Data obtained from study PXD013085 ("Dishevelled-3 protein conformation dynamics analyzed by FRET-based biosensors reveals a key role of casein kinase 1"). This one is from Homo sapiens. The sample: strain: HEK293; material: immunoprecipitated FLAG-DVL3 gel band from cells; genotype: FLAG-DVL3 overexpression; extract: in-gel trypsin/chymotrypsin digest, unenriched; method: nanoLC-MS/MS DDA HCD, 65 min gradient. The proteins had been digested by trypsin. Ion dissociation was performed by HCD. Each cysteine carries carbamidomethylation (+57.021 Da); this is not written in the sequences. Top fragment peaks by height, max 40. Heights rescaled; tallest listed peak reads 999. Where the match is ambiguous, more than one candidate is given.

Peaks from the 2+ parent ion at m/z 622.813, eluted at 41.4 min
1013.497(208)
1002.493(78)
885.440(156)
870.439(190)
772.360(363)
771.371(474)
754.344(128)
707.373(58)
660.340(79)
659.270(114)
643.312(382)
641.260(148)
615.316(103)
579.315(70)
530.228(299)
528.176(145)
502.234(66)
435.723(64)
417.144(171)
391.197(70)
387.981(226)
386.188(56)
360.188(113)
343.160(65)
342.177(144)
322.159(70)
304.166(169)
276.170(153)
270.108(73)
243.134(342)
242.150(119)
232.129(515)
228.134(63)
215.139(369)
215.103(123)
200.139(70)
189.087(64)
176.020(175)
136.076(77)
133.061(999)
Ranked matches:
1. IEPGDM[Oxidation]LLQVN (confidence 75%)
2. IEP[Oxidation]GDMLLQVN (confidence 20%)
Same sequence; the site is what is uncertain.
Peak assignments for the leading candidate: 133.061 y1; 200.139 internal QV-CO; 215.103 y2-NH3; 215.139 a2; 228.134 internal QV; 232.129 y2; 242.150 internal LQ; 243.134 b2; 270.108 internal PGD; 342.177 y3-H2O; 343.160 y3-NH3; 360.188 y3; 417.144 internal PGDM[Oxidation]; 530.228 internal PGDM[Oxidation]L; 641.260 b6-H2O; 643.312 internal PGDM[Oxidation]LL; 659.270 b6; 754.344 b7-H2O; 772.360 b7; 885.440 b8; 1002.493 y9; 1013.497 b9